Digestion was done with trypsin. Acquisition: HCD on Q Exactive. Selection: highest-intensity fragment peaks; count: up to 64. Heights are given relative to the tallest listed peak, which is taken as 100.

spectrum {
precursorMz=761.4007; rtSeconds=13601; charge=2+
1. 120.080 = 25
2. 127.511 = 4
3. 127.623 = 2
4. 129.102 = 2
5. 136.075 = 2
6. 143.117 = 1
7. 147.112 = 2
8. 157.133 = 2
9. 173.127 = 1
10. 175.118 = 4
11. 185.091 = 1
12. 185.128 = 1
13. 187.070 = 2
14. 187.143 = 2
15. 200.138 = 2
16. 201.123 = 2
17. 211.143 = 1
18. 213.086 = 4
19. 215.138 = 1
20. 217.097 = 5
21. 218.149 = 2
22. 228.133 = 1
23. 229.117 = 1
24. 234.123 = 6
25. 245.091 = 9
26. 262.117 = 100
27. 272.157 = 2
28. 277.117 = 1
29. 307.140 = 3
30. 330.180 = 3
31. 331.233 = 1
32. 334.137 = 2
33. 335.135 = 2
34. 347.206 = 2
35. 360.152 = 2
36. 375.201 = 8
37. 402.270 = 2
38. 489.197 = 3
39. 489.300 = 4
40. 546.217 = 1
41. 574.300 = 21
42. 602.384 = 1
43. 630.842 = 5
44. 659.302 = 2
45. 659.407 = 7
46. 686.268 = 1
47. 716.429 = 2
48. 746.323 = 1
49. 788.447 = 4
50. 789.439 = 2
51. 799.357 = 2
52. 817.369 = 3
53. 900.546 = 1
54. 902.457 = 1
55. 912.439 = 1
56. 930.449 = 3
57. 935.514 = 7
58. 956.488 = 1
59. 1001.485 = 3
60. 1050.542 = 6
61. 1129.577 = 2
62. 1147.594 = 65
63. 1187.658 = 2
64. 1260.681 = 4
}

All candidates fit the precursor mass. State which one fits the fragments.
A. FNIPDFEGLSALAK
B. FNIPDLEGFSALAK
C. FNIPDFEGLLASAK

Choice A, FNIPDFEGLSALAK. For the b and y ions, the match counts are 16 for A, 14 for B and 14 for C.

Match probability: 0.99
Peaks accounted for: 147.112: y1 +K; 218.149: y2 +A; 331.233: y3 +L; 402.270: y4 +A; 489.300: y5 +S; 602.384: y6 +L; 659.407: y7 +G; 788.447: y8 +E; 935.514: y9 +F; 1050.542: y10 +D; 1147.594: y11 +P; 574.300: y11 2+; 1260.681: y12 +I; 630.842: y12 2+; 262.117: b2 +FN; 375.201: b3 +I; 129.102: y1-H2O; 200.138: y2-H2O; 201.123: y2-NH3; 1129.577: y11-H2O; 245.091: b2-NH3; 234.123: a2; 347.206: a3; 157.133: internal-AL-CO; 185.091: internal-PD-CO; 185.128: internal-AL; 187.070: internal-EG; 211.143: internal-IP; 213.086: internal-PD; 228.133: internal-NI; 272.157: internal-LSA; 277.117: internal-FE; 334.137: internal-FEG; 360.152: internal-PDF; 489.197: internal-PDFE; 546.217: internal-PDFEG; 659.302: internal-PDFEGL; 120.080: imm. F